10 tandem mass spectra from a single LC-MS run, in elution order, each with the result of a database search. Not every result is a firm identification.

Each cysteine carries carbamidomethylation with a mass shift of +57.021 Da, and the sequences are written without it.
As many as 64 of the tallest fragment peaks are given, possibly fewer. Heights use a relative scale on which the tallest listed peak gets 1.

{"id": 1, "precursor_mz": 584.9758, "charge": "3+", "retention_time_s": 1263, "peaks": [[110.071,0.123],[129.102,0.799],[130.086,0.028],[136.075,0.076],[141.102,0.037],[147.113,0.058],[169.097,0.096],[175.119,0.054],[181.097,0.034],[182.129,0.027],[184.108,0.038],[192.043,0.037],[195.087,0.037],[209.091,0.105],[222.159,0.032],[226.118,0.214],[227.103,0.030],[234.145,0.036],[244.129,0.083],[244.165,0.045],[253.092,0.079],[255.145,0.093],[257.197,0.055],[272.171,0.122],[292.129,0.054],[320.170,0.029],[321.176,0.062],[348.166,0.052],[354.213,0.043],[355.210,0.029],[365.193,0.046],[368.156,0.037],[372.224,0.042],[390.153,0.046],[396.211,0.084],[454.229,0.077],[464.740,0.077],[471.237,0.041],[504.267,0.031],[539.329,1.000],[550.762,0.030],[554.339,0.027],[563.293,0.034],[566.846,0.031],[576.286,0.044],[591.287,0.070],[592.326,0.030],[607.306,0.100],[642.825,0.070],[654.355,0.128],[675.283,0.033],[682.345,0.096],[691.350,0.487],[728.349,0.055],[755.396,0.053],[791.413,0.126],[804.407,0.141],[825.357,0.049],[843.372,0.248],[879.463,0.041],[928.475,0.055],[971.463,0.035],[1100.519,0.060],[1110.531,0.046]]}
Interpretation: DKKPALGN[+0.9840]HHDPAVPR, 99%
Mass error: -0.7 ppm
Share of listed intensity explained: 59%
Annotation:
175.119 y1
272.171 y2
539.329 y5
654.355 y6
791.413 y7
396.211 y7++
928.475 y8
464.740 y8++
1100.519 y10
550.762 y10++
607.306 y11++
642.825 y12++
691.350 y13++
755.396 y14++
244.129 b2
372.224 b3
255.145 y2-NH3
682.345 y13-H2O++
226.118 b2-H2O
227.103 b2-NH3
354.213 b3-H2O
141.102 int(PA-CO)
169.097 int(PA)
253.092 int(N[+0.9840]H)
257.197 int(KK)
390.153 int(N[+0.9840]HH)
454.229 int(PALGN[+0.9840])
591.287 int(PALGN[+0.9840]H)
110.071 Imm-H

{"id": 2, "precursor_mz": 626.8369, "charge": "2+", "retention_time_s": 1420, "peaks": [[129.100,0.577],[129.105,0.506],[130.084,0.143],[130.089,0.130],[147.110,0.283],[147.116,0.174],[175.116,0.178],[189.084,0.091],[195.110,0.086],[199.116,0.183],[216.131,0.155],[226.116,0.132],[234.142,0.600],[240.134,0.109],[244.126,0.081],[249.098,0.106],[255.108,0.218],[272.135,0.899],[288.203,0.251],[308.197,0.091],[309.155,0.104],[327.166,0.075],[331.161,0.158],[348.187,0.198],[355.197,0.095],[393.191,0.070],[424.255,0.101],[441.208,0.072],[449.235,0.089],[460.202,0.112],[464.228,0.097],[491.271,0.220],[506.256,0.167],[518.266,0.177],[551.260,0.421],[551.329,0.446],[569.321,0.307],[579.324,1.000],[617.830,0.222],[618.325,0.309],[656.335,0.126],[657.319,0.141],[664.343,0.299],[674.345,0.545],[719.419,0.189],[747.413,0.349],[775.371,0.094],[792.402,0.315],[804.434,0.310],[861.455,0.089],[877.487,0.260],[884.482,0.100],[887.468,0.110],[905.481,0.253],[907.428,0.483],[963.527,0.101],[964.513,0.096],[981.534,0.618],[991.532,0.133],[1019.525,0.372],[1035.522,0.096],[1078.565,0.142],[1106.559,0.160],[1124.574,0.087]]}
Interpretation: N[+0.9840]RPPLPAGTNSK, 99%
Mass error: +1.7 ppm
Share of listed intensity explained: 64%
Annotation:
147.110 y1
234.142 y2
348.187 y3
449.235 y4
506.256 y5
674.345 y7
884.482 y9
981.534 y10
491.271 y10++
569.321 y11++
272.135 b2
579.324 b5
747.413 b7
804.434 b8
905.481 b9
1019.525 b10
1106.559 b11
216.131 y2-H2O
331.161 y3-NH3
656.335 y7-H2O
657.319 y7-NH3
963.527 y10-H2O
964.513 y10-NH3
255.108 b2-NH3
887.468 b9-H2O
551.329 a5
719.419 a7
877.487 a9
991.532 a10
1078.565 a11
617.830 precursor-H2O++
618.325 precursor-NH3++
308.197 int(PPL)
327.166 int(PAGT)
441.208 int(PAGTN)

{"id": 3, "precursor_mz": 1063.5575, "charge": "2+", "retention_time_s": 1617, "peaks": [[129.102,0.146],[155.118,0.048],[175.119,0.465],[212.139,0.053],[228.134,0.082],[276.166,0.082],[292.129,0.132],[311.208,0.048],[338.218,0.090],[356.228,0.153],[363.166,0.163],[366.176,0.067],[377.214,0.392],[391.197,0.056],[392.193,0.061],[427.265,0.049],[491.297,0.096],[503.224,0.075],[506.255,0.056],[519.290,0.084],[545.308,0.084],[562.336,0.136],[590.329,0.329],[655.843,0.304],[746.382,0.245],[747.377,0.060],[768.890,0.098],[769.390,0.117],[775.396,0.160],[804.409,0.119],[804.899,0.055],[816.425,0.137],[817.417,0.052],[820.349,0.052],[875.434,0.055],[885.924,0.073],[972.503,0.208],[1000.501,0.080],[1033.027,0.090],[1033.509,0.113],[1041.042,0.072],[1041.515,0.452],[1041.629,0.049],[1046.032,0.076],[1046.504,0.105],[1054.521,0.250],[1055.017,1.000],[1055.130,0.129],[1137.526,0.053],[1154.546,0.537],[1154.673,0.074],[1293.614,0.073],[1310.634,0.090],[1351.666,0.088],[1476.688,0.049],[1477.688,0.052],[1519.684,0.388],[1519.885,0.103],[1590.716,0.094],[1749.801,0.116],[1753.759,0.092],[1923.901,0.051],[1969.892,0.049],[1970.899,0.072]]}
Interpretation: KVQYAPERPGPQPTAETTR, 98%
Mass error: +4.2 ppm
Share of listed intensity explained: 34%
Annotation:
175.119 y1
276.166 y2
377.214 y3
506.255 y4
775.396 y7
1000.501 y9
655.843 y12++
768.890 y14++
804.409 y15++
356.228 b3
519.290 b4
590.329 b5
816.425 b7
338.218 b3-H2O
491.297 a4
562.336 a5
363.166 int(QYA)
391.197 int(VQY)
769.390 y14++ isotope

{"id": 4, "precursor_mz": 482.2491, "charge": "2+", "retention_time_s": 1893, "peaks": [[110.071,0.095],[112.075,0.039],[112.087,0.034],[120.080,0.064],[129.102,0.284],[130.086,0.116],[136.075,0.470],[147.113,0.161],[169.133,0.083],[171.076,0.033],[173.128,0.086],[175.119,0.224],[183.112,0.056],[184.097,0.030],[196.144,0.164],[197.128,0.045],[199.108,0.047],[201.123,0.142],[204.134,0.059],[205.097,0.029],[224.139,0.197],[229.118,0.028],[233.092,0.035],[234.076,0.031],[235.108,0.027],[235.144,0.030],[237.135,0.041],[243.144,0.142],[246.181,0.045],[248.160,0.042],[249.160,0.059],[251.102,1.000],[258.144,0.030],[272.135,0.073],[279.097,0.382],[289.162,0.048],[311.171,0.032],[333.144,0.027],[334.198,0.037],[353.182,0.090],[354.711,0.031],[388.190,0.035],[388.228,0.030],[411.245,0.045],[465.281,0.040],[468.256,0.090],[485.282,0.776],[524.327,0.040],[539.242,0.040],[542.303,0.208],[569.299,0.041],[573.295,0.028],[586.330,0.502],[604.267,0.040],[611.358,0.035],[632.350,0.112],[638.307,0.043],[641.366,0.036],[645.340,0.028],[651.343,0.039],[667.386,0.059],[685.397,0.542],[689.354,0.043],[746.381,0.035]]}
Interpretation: N[+0.9840]YVTPVNR, 99%
Mass error: +1.6 ppm
Share of listed intensity explained: 65%
Annotation:
175.119 y1
289.162 y2
388.228 y3
485.282 y4
243.144 y4++
586.330 y5
685.397 y6
279.097 b2
272.135 y2-NH3
468.256 y4-NH3
569.299 y5-NH3
667.386 y6-H2O
334.198 y6-H2O++
251.102 a2
169.133 int(PV-CO)
173.128 int(VT-CO)
183.112 int(VT-H2O)
197.128 int(PV)
199.108 int(TP)
201.123 int(VT)
311.171 int(PVN)
112.087 Imm-R-NH3
136.075 Imm-Y

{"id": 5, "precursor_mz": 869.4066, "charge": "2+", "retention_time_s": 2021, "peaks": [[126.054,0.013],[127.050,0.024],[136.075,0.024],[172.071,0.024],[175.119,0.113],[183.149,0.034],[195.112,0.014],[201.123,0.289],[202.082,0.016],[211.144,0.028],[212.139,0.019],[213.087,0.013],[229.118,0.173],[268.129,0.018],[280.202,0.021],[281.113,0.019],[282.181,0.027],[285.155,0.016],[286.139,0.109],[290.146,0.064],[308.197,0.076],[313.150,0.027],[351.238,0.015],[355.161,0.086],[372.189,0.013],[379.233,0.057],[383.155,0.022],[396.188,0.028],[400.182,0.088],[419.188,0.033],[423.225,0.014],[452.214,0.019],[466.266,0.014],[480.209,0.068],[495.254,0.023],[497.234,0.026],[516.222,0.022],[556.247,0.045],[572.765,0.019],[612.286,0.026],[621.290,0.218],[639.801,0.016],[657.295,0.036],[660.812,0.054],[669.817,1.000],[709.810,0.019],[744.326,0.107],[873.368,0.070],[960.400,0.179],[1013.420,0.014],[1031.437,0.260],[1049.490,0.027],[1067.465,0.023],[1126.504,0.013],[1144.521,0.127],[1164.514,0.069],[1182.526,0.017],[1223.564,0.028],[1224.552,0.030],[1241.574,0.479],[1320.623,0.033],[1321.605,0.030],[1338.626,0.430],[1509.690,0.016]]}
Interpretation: DLGNPPLASESTHEDR, 99%
Mass error: +1.2 ppm
Share of listed intensity explained: 89%
Annotation:
175.119 y1
290.146 y2
419.188 y3
556.247 y4
657.295 y5
744.326 y6
873.368 y7
960.400 y8
1031.437 y9
516.222 y9++
1144.521 y10
572.765 y10++
1241.574 y11
621.290 y11++
1338.626 y12
669.817 y12++
1509.690 y14
229.118 b2
286.139 b3
400.182 b4
497.234 b5
1013.420 y9-H2O
1126.504 y10-H2O
1223.564 y11-H2O
1224.552 y11-NH3
612.286 y11-H2O++
1320.623 y12-H2O
1321.605 y12-NH3
660.812 y12-H2O++
268.129 b3-H2O
383.155 b4-NH3
480.209 b5-NH3
201.123 a2
372.189 a4
172.071 int(GN)
183.149 int(PL-CO)
195.112 int(PP)
211.144 int(PL)
282.181 int(PLA)
285.155 int(LGN)
308.197 int(PPL)
379.233 int(PPLA)
466.266 int(PPLAS)

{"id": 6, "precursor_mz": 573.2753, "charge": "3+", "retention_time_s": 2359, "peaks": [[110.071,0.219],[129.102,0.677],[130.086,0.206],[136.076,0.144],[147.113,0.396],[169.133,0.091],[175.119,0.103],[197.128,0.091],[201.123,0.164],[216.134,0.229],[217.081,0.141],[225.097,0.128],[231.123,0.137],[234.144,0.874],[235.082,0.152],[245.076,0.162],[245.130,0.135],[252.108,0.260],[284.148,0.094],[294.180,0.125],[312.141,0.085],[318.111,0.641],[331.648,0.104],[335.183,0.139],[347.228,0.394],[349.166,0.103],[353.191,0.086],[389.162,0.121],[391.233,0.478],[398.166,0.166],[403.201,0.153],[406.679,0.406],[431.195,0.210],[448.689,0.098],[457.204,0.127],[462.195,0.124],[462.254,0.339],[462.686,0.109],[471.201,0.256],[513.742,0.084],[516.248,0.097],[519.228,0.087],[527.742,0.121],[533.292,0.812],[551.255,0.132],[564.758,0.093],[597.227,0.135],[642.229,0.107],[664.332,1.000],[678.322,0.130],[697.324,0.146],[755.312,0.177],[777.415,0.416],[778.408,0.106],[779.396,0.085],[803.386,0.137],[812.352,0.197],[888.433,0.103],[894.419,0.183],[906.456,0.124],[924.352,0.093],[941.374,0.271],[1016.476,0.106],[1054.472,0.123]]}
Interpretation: SKHSEQDELMADISK, 75%; or SKHSEQN[+0.9840]ELMADISK, 10%
The evidence is split between these peptides.
Annotation, assuming the first:
147.113 y1
234.144 y2
347.228 y3
462.254 y4
533.292 y5
664.332 y6
777.415 y7
906.456 y8
216.134 b2
353.191 b3
697.324 b6
349.166 b6++
812.352 b7
406.679 b7++
471.201 b8++
1054.472 b9
527.742 b9++
129.102 y1-H2O
130.086 y1-NH3
335.183 b3-H2O
551.255 b5-H2O
398.166 b7-NH3++
462.195 b8-H2O++
462.686 b8-NH3++
519.228 b9-NH3++
201.123 int(IS)
217.081 int(SE)
225.097 int(HS)
245.076 int(DE)
245.130 int(LM)
318.111 int(MAD)
431.195 int(LMAD)
110.071 Imm-H

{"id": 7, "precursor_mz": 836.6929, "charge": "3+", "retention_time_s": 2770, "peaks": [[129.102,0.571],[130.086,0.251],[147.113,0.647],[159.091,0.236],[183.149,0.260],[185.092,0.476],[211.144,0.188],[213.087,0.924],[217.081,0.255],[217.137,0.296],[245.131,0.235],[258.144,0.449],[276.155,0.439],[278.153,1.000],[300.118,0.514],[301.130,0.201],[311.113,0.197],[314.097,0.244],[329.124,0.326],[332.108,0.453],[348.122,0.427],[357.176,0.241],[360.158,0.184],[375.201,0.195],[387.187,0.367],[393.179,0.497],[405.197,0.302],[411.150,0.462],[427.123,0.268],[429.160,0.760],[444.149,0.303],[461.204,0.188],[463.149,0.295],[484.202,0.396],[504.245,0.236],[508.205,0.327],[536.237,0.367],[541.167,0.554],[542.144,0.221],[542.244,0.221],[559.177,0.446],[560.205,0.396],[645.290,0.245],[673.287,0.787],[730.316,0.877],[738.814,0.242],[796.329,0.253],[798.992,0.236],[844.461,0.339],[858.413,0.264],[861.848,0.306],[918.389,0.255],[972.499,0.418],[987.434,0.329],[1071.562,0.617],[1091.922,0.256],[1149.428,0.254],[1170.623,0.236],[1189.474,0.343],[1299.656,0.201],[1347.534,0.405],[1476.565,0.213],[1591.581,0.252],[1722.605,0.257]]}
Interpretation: IPDSEMLMDEGTSDEKGHMEEK, 99%
Mass error: +2.7 ppm
Share of listed intensity explained: 48%
Annotation:
147.113 y1
276.155 y2
405.197 y3
536.237 y4
730.316 y6
858.413 y7
738.814 y13++
796.329 y14++
861.848 y15++
798.992 y21+++
211.144 b2
542.244 b5
673.287 b6
918.389 b17++
129.102 y1-H2O
130.086 y1-NH3
258.144 y2-H2O
387.187 y3-H2O
1189.474 y21-NH3++
183.149 a2
645.290 a6
300.118 int(PDS)
314.097 int(DSE-H2O)
332.108 int(DSE)
348.122 int(SEM)
360.158 int(LMD)
429.160 int(PDSE)
461.204 int(SEML)
463.149 int(DSEM)
560.205 int(PDSEM)

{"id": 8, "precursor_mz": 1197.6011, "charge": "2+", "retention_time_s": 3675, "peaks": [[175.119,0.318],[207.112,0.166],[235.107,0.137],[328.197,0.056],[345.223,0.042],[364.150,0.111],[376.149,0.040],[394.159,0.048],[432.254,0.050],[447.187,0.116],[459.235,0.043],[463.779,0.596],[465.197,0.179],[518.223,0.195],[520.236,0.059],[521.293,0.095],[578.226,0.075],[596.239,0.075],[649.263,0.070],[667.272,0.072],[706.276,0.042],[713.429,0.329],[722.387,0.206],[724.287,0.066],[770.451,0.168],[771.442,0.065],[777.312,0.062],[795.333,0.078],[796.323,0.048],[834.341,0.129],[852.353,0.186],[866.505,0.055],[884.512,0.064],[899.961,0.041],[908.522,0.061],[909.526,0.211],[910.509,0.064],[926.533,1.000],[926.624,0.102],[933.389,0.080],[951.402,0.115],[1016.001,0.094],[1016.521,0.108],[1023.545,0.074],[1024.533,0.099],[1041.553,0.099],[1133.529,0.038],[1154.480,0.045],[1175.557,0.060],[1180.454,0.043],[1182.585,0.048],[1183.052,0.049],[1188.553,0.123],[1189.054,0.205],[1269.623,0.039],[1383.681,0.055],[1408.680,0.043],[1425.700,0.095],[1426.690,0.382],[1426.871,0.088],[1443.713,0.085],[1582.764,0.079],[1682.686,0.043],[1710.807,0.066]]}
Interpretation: AYETMAGAGVPFSAN[+0.9840]GRPLASGIR, 99%
Mass error: +3.3 ppm
Share of listed intensity explained: 37%
Annotation:
175.119 y1
345.223 y3
432.254 y4
713.429 y7
722.387 y14++
235.107 b2
364.150 b3
465.197 b4
596.239 b5
667.272 b6
795.333 b8
852.353 b9
328.197 y3-NH3
909.526 y9-NH3
447.187 b4-H2O
578.226 b5-H2O
649.263 b6-H2O
834.341 b9-H2O
207.112 a2
376.149 int(YET-H2O)
394.159 int(YET)
518.223 int(PFSAN[+0.9840])

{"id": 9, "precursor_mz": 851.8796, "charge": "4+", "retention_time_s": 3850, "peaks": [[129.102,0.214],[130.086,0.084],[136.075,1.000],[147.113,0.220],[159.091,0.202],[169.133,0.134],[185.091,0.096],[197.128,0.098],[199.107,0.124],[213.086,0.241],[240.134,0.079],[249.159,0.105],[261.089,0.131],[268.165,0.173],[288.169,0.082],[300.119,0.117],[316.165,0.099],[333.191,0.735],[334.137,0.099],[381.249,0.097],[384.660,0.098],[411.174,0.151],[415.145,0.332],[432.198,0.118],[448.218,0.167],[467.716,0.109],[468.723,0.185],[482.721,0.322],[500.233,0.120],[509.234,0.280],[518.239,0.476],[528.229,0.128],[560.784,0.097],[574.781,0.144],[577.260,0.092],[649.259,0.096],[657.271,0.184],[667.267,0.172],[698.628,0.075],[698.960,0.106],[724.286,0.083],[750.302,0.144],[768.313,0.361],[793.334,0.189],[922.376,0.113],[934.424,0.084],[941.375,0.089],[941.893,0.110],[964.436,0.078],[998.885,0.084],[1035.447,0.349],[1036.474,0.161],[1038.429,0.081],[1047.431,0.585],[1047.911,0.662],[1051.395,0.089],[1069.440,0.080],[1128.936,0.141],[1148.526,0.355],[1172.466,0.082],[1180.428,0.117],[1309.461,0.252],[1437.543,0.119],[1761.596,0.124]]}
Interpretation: TPDTN[+0.9840]HTPVALYPDSDLEKEEEESEEDWK, 90%
Mass error: +4.5 ppm
Share of listed intensity explained: 66%
Annotation:
147.113 y1
333.191 y2
448.218 y3
577.260 y4
793.334 y6
922.376 y7
1047.431 y17++
698.628 y17+++
199.107 b2
667.267 b6
334.137 b6++
768.313 b7
384.660 b7++
964.436 b9
482.721 b9++
518.239 b10++
574.781 b11++
129.102 y1-H2O
130.086 y1-NH3
316.165 y2-NH3
1038.429 y17-H2O++
649.259 b6-H2O
750.302 b7-H2O
509.234 b10-H2O++
169.133 int(PV-CO)
185.091 int(PD-CO)
197.128 int(PV)
213.086 int(PD)
268.165 int(PVA)
300.119 int(PDS)
381.249 int(PVAL)
415.145 int(PDSD)
528.229 int(PDSDL)
657.271 int(PDSDLE)
136.075 Imm-Y
159.091 Imm-W
698.960 y17+++ isotope

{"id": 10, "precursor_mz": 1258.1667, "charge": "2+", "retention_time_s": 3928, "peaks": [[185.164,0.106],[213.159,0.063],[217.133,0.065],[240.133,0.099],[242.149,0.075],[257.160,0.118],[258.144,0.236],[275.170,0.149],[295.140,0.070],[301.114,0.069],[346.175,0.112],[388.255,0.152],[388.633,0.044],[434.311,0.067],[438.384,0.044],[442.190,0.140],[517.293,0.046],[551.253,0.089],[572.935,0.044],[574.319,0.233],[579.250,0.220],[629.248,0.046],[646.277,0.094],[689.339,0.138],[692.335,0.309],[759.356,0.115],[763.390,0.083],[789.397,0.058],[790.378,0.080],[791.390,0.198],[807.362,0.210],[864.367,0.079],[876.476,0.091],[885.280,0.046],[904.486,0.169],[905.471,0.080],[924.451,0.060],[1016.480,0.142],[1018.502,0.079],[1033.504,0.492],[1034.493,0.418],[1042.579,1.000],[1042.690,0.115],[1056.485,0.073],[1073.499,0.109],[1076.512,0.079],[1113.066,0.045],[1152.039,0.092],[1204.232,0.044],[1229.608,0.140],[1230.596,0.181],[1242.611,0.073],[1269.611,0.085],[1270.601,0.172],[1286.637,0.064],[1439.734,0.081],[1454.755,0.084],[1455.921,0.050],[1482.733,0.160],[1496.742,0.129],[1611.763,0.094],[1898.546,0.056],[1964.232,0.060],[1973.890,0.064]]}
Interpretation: VIPSQEHLNGPLPVPFTN[+0.9840]GEIQK, 85%
Mass error: +2.8 ppm
Share of listed intensity explained: 21%
Annotation:
275.170 y2
388.255 y3
517.293 y4
574.319 y5
689.339 y6
790.378 y7
213.159 b2
791.390 b7
904.486 b8
257.160 y2-H2O
258.144 y2-NH3
905.471 b17-NH3++
185.164 a2

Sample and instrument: Species sampled: Homo sapiens. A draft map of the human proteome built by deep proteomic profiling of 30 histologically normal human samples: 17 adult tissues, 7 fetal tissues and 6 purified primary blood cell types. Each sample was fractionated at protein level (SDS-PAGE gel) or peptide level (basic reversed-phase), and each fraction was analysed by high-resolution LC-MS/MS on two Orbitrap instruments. Sample details: clinical group: histologically normal; time: adult; material: CD8+ T cells; extract: basic reversed-phase peptide fractionation; method: basic reversed-phase fractionation, LTQ Orbitrap Elite; fraction: 19. Enzyme used for proteolysis: trypsin. How were the ions fragmented? By HCD.